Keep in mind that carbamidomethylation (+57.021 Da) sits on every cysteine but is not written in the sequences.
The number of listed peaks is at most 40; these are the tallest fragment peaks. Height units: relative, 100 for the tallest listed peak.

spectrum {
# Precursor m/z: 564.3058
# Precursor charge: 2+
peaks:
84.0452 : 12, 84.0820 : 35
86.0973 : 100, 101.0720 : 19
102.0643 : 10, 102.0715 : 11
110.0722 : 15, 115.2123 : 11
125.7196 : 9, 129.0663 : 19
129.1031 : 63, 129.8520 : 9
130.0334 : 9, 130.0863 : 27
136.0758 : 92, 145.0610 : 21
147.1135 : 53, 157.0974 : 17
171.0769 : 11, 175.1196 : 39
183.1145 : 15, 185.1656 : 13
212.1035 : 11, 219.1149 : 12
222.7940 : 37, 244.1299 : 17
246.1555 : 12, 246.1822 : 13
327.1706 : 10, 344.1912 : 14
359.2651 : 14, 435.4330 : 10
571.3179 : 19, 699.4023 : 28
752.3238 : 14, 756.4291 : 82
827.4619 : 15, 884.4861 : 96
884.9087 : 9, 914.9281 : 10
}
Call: SGVGAGPNELVK [very high]
Molecular formula: C48H82N14O17 | Theoretical neutral mass: 1126.5982 Da | Precursor mass error: -1.1 ppm | Share of listed intensity explained: 64% | Bonds covered: 8 of 11 | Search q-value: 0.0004 | Source protein: Glucan 1,3-beta-glucosidase (SMACR_08936, A0A8S8ZNZ9) | Precursor neutral mass: 1126.597 Da
Explained peaks: 147.1135 (y1) | 246.1822 (y2) | 359.2651 (y3) | 699.4023 (y6) | 756.4291 (y7) | 827.4619 (y8) | 884.4861 (y9) | 145.0610 (b2) | 244.1299 (b3) | 129.1031 (y1-18) | 130.0863 (y1-17) | 752.3238 (b9-17) | 101.0720 (GA-28 internal) | 129.0663 (GA internal) | 157.0974 (GV internal) | 212.1035 (PN internal) | 84.0452 (imm E-18) | 84.0820 (imm K-17) | 86.0973 (imm L/I)

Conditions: The biological material was derived from Sordaria macrospora. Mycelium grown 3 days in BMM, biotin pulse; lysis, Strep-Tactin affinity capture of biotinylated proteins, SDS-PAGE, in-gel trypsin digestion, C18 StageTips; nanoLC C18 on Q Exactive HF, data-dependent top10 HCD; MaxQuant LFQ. The digestion used trypsin. Which instrument? Q Exactive HF. Fragments with a clear isotope pattern were recalculated as singly charged ions.